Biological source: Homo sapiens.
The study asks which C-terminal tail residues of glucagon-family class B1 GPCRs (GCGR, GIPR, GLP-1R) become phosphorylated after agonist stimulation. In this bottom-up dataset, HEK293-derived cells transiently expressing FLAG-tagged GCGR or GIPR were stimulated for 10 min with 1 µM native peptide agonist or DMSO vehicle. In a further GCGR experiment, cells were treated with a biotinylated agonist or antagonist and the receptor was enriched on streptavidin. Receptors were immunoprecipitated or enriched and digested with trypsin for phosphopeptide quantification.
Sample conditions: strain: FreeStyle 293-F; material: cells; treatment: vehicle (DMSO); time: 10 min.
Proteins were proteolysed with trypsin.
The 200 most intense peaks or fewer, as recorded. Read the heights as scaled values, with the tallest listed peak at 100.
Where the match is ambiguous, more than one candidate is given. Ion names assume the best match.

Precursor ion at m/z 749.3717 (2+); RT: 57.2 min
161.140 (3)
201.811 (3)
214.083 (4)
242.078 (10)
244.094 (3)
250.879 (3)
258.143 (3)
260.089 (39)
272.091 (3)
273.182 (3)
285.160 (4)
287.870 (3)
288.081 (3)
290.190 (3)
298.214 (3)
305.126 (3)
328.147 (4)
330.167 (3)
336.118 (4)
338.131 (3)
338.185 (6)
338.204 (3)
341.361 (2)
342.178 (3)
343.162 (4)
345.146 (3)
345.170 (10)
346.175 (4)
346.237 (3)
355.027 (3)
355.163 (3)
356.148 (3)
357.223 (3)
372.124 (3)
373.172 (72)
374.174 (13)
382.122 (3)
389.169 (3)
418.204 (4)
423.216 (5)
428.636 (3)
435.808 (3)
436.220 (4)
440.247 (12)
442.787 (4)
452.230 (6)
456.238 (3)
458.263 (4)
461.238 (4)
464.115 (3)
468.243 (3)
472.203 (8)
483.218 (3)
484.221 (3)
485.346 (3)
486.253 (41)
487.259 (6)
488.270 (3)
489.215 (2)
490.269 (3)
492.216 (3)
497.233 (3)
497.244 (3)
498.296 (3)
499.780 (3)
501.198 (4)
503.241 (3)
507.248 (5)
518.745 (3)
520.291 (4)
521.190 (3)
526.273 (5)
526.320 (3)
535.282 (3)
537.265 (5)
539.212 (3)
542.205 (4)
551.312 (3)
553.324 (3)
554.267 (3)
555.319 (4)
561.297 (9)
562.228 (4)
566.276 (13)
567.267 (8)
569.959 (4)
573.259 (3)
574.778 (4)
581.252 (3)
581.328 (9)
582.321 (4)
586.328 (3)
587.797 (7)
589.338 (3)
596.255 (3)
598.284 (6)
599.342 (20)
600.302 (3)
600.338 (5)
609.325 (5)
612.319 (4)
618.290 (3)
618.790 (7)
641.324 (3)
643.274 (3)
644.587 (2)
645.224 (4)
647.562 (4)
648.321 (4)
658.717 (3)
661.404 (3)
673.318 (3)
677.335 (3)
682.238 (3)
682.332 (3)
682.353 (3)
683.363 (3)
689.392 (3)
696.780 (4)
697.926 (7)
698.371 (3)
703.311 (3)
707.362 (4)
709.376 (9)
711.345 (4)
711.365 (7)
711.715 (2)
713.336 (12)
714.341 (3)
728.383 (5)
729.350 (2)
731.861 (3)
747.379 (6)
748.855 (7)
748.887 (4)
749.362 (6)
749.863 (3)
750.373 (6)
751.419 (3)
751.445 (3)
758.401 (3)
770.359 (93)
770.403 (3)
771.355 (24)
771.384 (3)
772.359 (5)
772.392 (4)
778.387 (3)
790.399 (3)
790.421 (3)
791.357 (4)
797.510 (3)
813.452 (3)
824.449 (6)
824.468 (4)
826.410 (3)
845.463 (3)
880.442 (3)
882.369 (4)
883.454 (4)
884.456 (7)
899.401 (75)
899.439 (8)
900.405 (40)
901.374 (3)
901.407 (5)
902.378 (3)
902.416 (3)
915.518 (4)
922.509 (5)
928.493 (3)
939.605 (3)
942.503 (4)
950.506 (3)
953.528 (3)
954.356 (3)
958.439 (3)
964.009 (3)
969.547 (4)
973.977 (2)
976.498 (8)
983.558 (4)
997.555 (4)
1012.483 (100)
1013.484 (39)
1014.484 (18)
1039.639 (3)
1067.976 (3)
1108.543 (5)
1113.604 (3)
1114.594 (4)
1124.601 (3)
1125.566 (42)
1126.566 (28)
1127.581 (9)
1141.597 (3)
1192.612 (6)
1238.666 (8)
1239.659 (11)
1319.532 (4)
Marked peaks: y8 at 1012.483 | y6 at 770.359 | y7 at 899.401 | b3 at 373.172 | y9 at 1125.566 | b4 at 486.253 | y7 M+1 at 900.405 | y8 M+1 at 1013.484 | b2 at 260.089 | y9 M+1 at 1126.566 | b5 at 599.342 | y8 M+2 at 1014.484 | b3 M+1 at 374.174 | y4 at 566.276 | y5 at 713.336 | y10 M+1 at 1239.659 | a3 at 345.170 | b2-18 at 242.078 | b5-18 at 581.328 | y10 at 1238.666 | y2 at 338.185 | b4 M+1 at 487.259 | y3 at 452.230 | b6 at 728.383 | y7 M+2 at 901.407 | y9-17 at 1108.543 | a4 at 458.263 | a3 M+1 at 346.175 | y7-17 at 882.369 | y11(2+) at 677.335 | b4-18 at 468.243 | y5 M+1 at 714.341 | b3-18 at 355.163 | y7 M+3 at 902.416
Proposed peptide: [Carbamidomethyl]-SDLLLEGFNNYR
Confidence: 85%
Lower-ranked matches: none close
Mods: carbamidomethylation on the N-terminus | Calculated monoisotopic mass: 1496.7260 Da | Precursor error: +1.9 ppm | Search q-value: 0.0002 | Source protein: Myosin-10 (MYH10, P35580) | Residues: 297-308 | Organism: Homo sapiens | Neutral mass: 1496.729 Da